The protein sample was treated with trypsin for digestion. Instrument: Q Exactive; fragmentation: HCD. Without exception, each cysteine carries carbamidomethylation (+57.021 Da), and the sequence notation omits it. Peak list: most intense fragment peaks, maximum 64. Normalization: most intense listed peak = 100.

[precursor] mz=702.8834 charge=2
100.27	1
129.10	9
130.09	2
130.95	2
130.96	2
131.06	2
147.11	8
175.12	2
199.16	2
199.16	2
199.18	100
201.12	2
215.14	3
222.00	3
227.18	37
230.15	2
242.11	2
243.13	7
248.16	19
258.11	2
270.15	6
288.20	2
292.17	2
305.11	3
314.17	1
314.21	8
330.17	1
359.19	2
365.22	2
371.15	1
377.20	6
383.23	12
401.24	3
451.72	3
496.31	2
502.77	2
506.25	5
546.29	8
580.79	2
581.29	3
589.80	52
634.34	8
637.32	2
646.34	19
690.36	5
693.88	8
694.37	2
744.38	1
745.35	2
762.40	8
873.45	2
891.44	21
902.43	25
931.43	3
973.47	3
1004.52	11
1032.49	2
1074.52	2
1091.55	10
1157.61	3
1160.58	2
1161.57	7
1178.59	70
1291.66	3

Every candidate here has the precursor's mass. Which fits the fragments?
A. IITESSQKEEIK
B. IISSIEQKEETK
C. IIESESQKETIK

(B)
The b and y ions that match come to 6 for A, 19 for B and 6 for C.

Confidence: very strong, 99%
Peaks accounted for: y1 +K = 147.11, y2 +T = 248.16, y3 +E = 377.20, y4 +E = 506.25, y5 +K = 634.34, y6 +Q = 762.40, y7 +E = 891.44, y8 +I = 1004.52, y8^2 = 502.77, y9 +S = 1091.55, y9^2 = 546.29, y10 +S = 1178.59, y10^2 = 589.80, y11 +I = 1291.66, y11^2 = 646.34, b2 +II = 227.18, b3 +S = 314.21, b4 +S = 401.24, b10 = 1157.61, y1-H2O = 129.10, y1-NH3 = 130.09, y2-H2O = 230.15, y3-H2O = 359.19, y6-H2O = 744.38, y9-NH3 = 1074.52, y10-H2O = 1160.58, y10-NH3 = 1161.57, y10-H2O^2 = 580.79, y10-NH3^2 = 581.29, b4-H2O = 383.23, b5-H2O = 496.31, a2 = 199.18, parent-H2O^2 = 693.88, parent-NH3^2 = 694.37, internal IS = 201.12, internal IE-CO = 215.14, internal IE = 243.13, internal EQ = 258.11, internal SIE = 330.17